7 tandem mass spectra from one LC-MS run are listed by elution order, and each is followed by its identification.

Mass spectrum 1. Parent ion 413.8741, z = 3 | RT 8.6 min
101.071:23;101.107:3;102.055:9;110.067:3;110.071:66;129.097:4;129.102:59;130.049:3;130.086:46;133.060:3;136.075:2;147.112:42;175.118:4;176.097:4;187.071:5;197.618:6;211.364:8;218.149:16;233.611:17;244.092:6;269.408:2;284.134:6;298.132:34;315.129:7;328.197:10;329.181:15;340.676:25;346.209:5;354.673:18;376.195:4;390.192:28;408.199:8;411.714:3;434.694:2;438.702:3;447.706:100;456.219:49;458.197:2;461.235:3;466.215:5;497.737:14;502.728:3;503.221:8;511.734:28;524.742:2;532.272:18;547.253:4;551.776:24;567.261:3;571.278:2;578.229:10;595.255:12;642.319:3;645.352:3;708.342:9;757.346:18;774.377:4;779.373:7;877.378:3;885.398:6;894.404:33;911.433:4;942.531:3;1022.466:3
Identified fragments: y1 +K = 147.112; y2 +A = 218.149; y3 +Q = 346.209; y4 +D = 461.235; y5 +A = 532.272; y6 +I = 645.352; y10²⁺ = 551.776; b3²⁺ +HGR = 176.097; b4 +D = 466.215; b4²⁺ = 233.611; b5 +E = 595.255; b5²⁺ = 298.132; b6 +I = 708.342; b6²⁺ = 354.673; b7 +A = 779.373; b7²⁺ = 390.192; b8 +D = 894.404; b8²⁺ = 447.706; b9 +Q = 1022.466; b9²⁺ = 511.734; b10²⁺ +A = 547.253; y1-H2O = 129.102; y1-NH3 = 130.086; y3-H2O = 328.197; y3-NH3 = 329.181; b5-NH3 = 578.229; b8-NH3 = 877.378; b8-H2O²⁺ = 438.702; b9-H2O²⁺ = 502.728; b9-NH3²⁺ = 503.221; a5 = 567.261; precursor-NH3³⁺ = 408.199; internal-AD = 187.071; internal-DQ = 244.092; internal-ADQ = 315.129; internal-GRDE = 458.197; Imm-Q = 101.071; Imm-K = 101.107; Imm-E = 102.055; Imm-H = 110.071
Candidate peptides:
1) HGRDEIADQAK (very strong)

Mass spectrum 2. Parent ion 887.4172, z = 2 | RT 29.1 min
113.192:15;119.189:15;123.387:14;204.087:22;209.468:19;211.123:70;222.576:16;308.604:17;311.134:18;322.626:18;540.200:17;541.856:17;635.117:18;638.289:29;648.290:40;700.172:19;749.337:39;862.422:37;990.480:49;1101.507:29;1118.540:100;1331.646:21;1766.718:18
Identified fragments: y5 = 648.290; y6 +T = 749.337; y7 +L = 862.422; y8 +Q = 990.480; y9 +Q = 1118.540; y11 +NV = 1331.646; y9-NH3 = 1101.507; b3-H2O = 311.134; b5-NH3 = 540.200; b6-H2O = 638.289
Candidate peptides:
1) EAQNNVQQLTEENTR (strong)

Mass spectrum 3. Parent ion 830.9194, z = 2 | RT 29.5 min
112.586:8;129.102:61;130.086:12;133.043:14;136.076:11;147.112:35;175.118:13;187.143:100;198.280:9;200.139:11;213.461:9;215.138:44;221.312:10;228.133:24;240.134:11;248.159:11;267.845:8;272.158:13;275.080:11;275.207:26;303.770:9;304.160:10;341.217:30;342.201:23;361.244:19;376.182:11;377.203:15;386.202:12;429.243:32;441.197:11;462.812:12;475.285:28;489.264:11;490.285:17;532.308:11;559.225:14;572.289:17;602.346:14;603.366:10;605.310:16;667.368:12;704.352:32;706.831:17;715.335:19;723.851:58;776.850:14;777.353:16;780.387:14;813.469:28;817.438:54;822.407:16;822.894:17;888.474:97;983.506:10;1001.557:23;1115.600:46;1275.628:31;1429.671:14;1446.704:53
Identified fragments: y1 +K = 147.112; y2 +K = 275.207; y4 +AE = 475.285; y6 +ND = 704.352; y7 +L = 817.438; y8 +A = 888.474; y9 +L = 1001.557; y10 +N = 1115.600; y11 +C[Carbamidomethyl] = 1275.628; y13 +GN = 1446.704; y13²⁺ = 723.851; y14²⁺ +L = 780.387; b2 +TL = 215.138; b3 +G = 272.158; b4 +N = 386.202; y1-H2O = 129.102; y1-NH3 = 130.086; y13-NH3 = 1429.671; y13-NH3²⁺ = 715.335; a2 = 187.143; precursor-NH3²⁺ = 822.407; internal-NL-CO = 200.139; internal-NL = 228.133; internal-NC[Carbamidomethyl] = 275.080; Imm-C(cam) = 133.043
Candidate peptides:
1) TLGNC[Carbamidomethyl]NLALNDAEKK (very strong)

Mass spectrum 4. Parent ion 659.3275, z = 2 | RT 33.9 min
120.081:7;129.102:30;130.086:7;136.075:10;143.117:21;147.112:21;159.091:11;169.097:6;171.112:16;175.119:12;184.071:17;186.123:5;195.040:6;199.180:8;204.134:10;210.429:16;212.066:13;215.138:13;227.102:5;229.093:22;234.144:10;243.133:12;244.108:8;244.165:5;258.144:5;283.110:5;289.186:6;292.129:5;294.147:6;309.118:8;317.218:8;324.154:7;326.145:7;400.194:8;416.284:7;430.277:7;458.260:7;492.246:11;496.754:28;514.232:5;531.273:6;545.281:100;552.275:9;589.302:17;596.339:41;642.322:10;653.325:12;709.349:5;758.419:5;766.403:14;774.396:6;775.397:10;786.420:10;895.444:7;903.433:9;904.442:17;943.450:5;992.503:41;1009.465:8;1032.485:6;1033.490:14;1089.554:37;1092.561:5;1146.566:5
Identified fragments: y1 +K = 147.112; y2 +S = 234.144; y5 +GNF = 552.275; y6 +T = 653.325; y7 +L = 766.403; y8 +E = 895.444; y9 +P = 992.503; y9²⁺ = 496.754; y10 +P = 1089.554; y10²⁺ = 545.281; b2 +NN = 229.093; b3 +P = 326.145; y1-H2O = 129.102; y1-NH3 = 130.086; b2-NH3 = 212.066; b3-NH3 = 309.118; internal-LT = 215.138; internal-PE = 227.102; internal-EL = 243.133; internal-PPE = 324.154; Imm-F = 120.081
Candidate peptides:
1) NNPPELTGNFSK (very strong)

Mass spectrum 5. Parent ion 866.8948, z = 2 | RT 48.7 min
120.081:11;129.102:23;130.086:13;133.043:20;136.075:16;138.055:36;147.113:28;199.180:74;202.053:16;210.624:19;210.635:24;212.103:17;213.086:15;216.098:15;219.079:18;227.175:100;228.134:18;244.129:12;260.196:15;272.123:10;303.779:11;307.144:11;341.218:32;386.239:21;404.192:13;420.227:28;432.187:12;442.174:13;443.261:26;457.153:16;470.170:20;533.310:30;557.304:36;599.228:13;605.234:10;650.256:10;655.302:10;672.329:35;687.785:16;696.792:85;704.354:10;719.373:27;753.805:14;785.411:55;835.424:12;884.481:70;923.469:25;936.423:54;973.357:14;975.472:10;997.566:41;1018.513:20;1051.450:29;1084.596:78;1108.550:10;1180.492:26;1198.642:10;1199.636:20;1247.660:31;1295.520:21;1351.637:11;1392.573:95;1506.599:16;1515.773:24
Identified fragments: y1 +K = 147.113; y2 +I = 260.196; y3 +C[Carbamidomethyl] = 420.227; y4 +L = 533.310; y6 +GE = 719.373; y8 +GC[Carbamidomethyl] = 936.423; y9 +D = 1051.450; y10 +E = 1180.492; y11 +D = 1295.520; y12 +P = 1392.573; y12²⁺ = 696.792; y13²⁺ +N = 753.805; b2 +IL = 227.175; b3 +N = 341.218; y1-H2O = 129.102; y1-NH3 = 130.086; y12-H2O²⁺ = 687.785; a2 = 199.180; internal-NP = 212.103; internal-PD = 213.086; internal-LN = 228.134; internal-PDED = 457.153; Imm-C(cam) = 133.043
Candidate peptides:
1) ILNPDEDGC[Carbamidomethyl]GELC[Carbamidomethyl]IK (very strong)

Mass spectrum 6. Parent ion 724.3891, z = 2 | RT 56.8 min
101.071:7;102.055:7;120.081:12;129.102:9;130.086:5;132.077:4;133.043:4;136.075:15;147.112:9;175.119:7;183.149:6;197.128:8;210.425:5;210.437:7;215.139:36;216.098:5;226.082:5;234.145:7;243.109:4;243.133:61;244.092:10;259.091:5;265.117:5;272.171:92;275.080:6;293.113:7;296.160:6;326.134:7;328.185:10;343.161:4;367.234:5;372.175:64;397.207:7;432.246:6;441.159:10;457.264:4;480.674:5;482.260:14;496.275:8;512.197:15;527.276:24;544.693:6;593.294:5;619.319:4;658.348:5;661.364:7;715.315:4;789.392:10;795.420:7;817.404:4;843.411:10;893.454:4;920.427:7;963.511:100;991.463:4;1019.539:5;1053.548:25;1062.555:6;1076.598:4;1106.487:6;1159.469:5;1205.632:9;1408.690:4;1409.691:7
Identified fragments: y1 +K = 147.112; y4 +EGV = 432.246; y7 +SYI = 795.420; y9 +PA = 963.511; y9²⁺ = 482.260; y10 +I = 1076.598; y11 +E = 1205.632; b2 +LE = 243.133; b3 +E = 372.175; y1-H2O = 129.102; y1-NH3 = 130.086; a2 = 215.139; internal-EE = 259.091; Imm-E = 102.055; Imm-Y = 136.075
Candidate peptides:
1) LEEIPASYIEGVK (very strong)
Apparently also in the isolation window: QDVDAMMSLADPR (2+), giving y1 = 175.119; b2 = 244.092; y2 = 272.171; b3 = 343.161; y6 = 658.348; y7 = 789.392; y8 = 920.427; y9 = 991.463; y10 = 1106.487

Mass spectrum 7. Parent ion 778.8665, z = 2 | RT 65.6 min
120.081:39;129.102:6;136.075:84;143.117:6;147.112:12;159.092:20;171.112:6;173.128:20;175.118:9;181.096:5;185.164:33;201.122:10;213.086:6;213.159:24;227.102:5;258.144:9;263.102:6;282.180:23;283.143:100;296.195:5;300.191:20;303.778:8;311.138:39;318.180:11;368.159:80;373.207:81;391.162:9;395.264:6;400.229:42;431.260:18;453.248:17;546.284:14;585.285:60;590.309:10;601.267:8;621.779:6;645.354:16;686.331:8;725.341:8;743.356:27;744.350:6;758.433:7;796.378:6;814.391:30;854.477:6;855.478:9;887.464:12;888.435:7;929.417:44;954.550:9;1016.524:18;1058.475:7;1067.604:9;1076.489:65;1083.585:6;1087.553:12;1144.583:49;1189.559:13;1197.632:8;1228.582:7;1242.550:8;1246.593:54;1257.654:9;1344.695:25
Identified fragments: y1 +K = 147.112; y3 +PE = 373.207; y5 +PD = 585.285; y6 +T = 686.331; y7 +G = 743.356; y9 +DA = 929.417; y10 +F = 1076.489; y11 +L = 1189.559; y12 +G = 1246.593; b2 +YF = 311.138; b3 +G = 368.159; y1-H2O = 129.102; y2-H2O = 258.144; y10-H2O = 1058.475; y12-H2O = 1228.582; a2 = 283.143; internal-GL-CO = 143.117; internal-GL = 171.112; internal-PD = 213.086; internal-PE = 227.102; internal-FD = 263.102; internal-FGL = 318.180; internal-FDAG = 391.162; Imm-F = 120.081; Imm-Y = 136.075
Candidate peptides:
1) YFGLFDAGTPDPEK (very strong)
Apparently also in the isolation window: LVSIGAEEIVDGNLK (2+), giving b2 = 213.159; b3 = 300.191; y4 = 431.260; y5 = 546.284; y6 = 645.354; y9 = 1016.524; y10 = 1087.553; y11 = 1144.583; y13 = 1344.695

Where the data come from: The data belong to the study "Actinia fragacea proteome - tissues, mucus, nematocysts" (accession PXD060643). The sample analysed here came from Actinia fragacea. Recorded for this sample: material: nematocysts; extract: SDT buffer protein extract, trypsin digest. Proteins were digested with trypsin. Spectra were acquired on Q Exactive HF.